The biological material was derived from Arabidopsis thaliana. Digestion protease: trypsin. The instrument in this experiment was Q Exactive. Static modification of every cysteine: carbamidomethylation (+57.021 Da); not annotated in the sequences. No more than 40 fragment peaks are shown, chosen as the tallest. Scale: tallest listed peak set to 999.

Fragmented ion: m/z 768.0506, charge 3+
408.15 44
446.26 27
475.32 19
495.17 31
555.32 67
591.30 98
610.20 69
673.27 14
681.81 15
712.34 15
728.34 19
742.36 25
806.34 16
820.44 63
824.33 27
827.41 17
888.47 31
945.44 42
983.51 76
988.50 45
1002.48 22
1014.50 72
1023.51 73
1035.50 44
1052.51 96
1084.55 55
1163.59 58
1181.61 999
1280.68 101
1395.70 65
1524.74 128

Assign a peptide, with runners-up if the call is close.
VVTIDSYEDVPTYSEESLKK (very high)

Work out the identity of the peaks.
- 475.32: y4
- 820.44: y7
- 983.51: y8
- 1084.55: y9
- 1181.61: y10
- 591.30: y10²⁺
- 1280.68: y11
- 1395.70: y12
- 1524.74: y13
- 945.44: y16²⁺
- 1052.51: y18²⁺
- 1163.59: y10-H2O
- 495.17: internal DSYE

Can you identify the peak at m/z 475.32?
What appears at m/z 475.32 is y4, namely the last 4 residues (SLKK), charge 1+.

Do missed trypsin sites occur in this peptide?
1, after K19.

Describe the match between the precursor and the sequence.
Computed m/z 768.0494, giving +1.6 ppm error.

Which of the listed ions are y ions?
y4, y7, y8, y9, y10, y11, y12, y13, y16 and y18.